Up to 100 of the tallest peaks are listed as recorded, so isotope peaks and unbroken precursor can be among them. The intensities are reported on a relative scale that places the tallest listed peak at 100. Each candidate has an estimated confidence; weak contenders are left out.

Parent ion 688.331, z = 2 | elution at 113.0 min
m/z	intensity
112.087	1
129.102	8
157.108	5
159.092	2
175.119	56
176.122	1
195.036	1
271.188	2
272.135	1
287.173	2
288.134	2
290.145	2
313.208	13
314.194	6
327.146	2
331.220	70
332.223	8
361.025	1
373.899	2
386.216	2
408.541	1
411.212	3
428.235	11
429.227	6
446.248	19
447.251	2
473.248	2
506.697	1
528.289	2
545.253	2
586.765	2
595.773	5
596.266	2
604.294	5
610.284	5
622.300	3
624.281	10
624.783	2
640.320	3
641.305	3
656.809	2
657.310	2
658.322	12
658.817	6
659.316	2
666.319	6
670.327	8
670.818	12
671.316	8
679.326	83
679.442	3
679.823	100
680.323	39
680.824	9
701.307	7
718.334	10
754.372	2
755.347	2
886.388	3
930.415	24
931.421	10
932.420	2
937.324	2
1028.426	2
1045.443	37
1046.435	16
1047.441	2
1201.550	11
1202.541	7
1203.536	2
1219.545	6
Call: KGTWMNPDDRR
Match probability: 99%
PTMs: none
Backbone bonds with an ion: 9 of 10
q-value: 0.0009
Observed mass: 1374.647 Da
Peak assignments: [(175.119, "y1"), (331.220, "y2"), (446.248, "y3"), (658.322, "y5"), (545.253, "y8^2"), (595.773, "y9^2"), (624.281, "y10^2"), (287.173, "b3"), (473.248, "b4"), (604.294, "b5"), (718.334, "b6"), (930.415, "b8"), (1045.443, "b9"), (1201.550, "b10"), (157.108, "y1-18"), (313.208, "y2-18"), (314.194, "y2-17"), (428.235, "y3-18"), (429.227, "y3-17"), (640.320, "y5-18"), (641.305, "y5-17"), (754.372, "y6-18"), (755.347, "y6-17"), (886.388, "y7-17"), (586.765, "y9-18^2"), (701.307, "b6-17"), (1028.426, "b9-17"), (679.326, "prec-18^2"), (679.823, "prec-17^2"), (272.135, "DR internal"), (288.134, "TW internal"), (112.087, "imm R-17"), (159.092, "imm W"), (176.122, "y1+i"), (332.223, "y2+i"), (447.251, "y3+i"), (624.783, "y10^2+i"), (680.323, "prec-17^2+i"), (680.824, "prec-17^2+2i"), (931.421, "b8+i"), (932.420, "b8+2i")]

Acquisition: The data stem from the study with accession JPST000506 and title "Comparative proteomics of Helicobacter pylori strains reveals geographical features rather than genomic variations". Recorded for this sample: organism: Helicobacter pylori. Cleavage enzyme: trypsin.